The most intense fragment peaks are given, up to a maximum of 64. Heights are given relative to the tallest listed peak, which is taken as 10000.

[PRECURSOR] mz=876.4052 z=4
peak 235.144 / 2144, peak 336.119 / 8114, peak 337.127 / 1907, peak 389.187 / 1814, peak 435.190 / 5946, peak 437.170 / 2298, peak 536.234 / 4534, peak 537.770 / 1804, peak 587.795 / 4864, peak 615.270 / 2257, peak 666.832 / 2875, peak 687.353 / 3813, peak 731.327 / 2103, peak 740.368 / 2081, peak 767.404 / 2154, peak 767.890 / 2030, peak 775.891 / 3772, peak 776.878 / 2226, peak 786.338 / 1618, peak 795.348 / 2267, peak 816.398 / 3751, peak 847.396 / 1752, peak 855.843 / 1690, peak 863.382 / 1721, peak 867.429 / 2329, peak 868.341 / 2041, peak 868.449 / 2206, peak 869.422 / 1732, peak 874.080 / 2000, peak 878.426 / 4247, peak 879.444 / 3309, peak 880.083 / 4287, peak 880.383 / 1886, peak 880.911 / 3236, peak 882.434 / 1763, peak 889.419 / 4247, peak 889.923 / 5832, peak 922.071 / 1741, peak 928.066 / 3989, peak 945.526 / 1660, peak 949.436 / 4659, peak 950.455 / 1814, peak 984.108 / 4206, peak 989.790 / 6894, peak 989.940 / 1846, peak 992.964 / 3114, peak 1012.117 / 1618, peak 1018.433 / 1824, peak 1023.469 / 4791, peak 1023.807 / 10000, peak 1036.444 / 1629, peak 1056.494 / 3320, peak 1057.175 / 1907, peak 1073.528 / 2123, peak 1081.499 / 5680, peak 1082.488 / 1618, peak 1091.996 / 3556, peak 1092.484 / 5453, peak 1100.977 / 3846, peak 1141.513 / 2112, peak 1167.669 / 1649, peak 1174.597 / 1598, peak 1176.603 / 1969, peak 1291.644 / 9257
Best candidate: EGYVTPVKDQGQC[+57.0215]GSC[+57.0215]WAFSATGSLEGQHFAK
How sure: probable
Not ruled out: -
Elemental formula: C152H224N42O50S2; Precursor mass error: +5.7 ppm; Bond coverage: 9 of 31; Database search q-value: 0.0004; Precursor neutral mass: 3501.592 Da; Order not shown by the fragments: E1-G11, C13-W17, S20-A21, G23-L25, G27-K32
Annotated peaks: 587.795 -> b11(2+), 666.832 -> y13(2+), 687.353 -> y6, 740.368 -> y14(2+), 775.891 -> y15(2+), 795.348 -> b15-17(2+), 816.398 -> y7, 1056.494 -> y10-17, 1073.528 -> y10, 1091.996 -> y20-18(2+), 1092.484 -> y20-17(2+), 1100.977 -> y20(2+), 1174.597 -> y11

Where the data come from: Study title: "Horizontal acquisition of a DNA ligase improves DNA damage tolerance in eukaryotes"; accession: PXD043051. The sample comes from Adineta vaga. The sample: material: whole animal soluble protein extract. Digestion enzyme: trypsin. The instrument used was timsTOF Pro.